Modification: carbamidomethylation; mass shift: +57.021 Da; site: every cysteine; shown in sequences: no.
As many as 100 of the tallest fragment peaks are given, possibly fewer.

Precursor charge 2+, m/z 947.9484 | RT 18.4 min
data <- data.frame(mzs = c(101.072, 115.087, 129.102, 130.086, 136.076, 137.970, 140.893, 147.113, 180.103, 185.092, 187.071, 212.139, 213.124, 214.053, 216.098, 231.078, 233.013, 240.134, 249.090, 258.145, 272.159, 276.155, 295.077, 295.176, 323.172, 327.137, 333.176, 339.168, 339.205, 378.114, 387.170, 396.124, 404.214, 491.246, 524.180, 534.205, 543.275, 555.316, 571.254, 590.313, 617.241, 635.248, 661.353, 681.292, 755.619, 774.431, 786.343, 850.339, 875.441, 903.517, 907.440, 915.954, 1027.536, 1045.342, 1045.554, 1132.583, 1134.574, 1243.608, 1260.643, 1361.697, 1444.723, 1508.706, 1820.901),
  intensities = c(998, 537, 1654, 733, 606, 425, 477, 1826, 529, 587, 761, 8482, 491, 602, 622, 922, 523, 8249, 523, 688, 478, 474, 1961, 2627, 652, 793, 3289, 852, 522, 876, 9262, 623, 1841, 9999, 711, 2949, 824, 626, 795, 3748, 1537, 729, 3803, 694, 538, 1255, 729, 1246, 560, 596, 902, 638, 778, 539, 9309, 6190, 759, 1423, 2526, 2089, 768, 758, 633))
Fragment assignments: {"immonium Q": 101.072, "y_1-H2O": 129.102, "y_1-NH3": 130.086, "y_1": 147.113, "internal-SP": 185.092, "internal-GE": 187.071, "internal-QS": 216.098, "internal-M[Oxidation]T-H2O": 231.078, "internal-M[Oxidation]T": 249.090, "y_2-H2O": 258.145, "internal-SLA": 272.159, "y_2": 276.155, "y_3": 333.176, "b_3": 387.170, "y_4": 404.214, "y_5": 491.246, "b_4": 534.205, "internal-PSSLAV": 555.316, "b_5-CH4SO": 571.254, "y_6": 590.313, "b_5-H2O": 617.241, "b_5": 635.248, "y_7": 661.353, "y_8": 774.431, "b_7-CH4SO": 786.343, "b_7": 850.339, "parent-CH4SO++": 915.954, "y_11-H2O": 1027.536, "y_11": 1045.554, "y_12": 1132.583, "y_13-NH3": 1243.608, "y_13": 1260.643, "y_14": 1361.697, "y_15-CH4SO": 1444.723, "y_15": 1508.706}
ID: [Formyl]-NIMM[Oxidation]TQSPSSLAVSAGEK (probable, 85%)
Share of listed intensity explained: 68%
Bonds covered: 13 of 17
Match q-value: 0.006
Measured neutral mass: 1893.882 Da
Residues whose order the peaks leave open: N1-M3, P8-S10

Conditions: Enzyme used for proteolysis: trypsin. Acquired on Q Exactive HF with HCD.